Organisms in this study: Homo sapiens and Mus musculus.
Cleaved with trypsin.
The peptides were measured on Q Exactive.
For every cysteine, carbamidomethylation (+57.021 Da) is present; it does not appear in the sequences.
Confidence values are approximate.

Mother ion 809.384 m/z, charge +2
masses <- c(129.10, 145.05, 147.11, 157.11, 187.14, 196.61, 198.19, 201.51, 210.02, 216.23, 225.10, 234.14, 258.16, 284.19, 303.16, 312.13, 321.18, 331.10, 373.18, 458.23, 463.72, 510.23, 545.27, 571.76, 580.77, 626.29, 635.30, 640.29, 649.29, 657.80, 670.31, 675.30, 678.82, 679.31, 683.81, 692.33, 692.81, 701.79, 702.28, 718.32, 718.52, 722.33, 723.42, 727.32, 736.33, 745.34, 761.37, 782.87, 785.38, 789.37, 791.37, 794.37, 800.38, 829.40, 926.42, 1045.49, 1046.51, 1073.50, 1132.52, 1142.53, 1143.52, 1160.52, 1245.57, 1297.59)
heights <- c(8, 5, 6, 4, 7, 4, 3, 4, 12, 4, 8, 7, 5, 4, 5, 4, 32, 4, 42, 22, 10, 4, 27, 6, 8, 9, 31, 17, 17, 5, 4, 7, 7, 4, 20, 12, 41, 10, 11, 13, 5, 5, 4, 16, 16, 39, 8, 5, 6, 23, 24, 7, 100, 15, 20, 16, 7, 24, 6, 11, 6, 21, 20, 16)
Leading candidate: RTDLSSEHFSHSSK
Certainty: 99%
Theoretical neutral mass: 1616.7543 Da
Cleavages seen: 10 of 13
Taxon: Homo sapiens
Neutral mass: 1616.753 Da
Residues the ladder does not order: R1-T2, S5-E7
Assignments:
m/z 129.10: y1-H2O
m/z 147.11: y1
m/z 225.10: internal SH
m/z 234.14: y2
m/z 258.16: b2
m/z 303.16: y3-H2O
m/z 312.13: internal SHS
m/z 321.18: y3
m/z 373.18: b3
m/z 458.23: y4
m/z 463.72: b8 2+
m/z 545.27: y5
m/z 571.76: b10-H2O 2+
m/z 580.77: b10 2+
m/z 640.29: b11-H2O 2+
m/z 649.29: b11 2+
m/z 675.30: y6-NH3
m/z 683.81: b12-H2O 2+
m/z 692.33: y6
m/z 692.81: b12 2+
m/z 722.33: y13-H2O 2+
m/z 727.32: b13-H2O 2+
m/z 736.33: b13 2+
m/z 761.37: a7
m/z 789.37: b7
m/z 800.38: prec-H2O 2+
m/z 829.40: y7
m/z 926.42: b8
m/z 1073.50: b9
m/z 1132.52: y10
m/z 1142.53: b10-H2O
m/z 1143.52: b10-NH3
m/z 1160.52: b10
m/z 1245.57: y11
m/z 1297.59: b11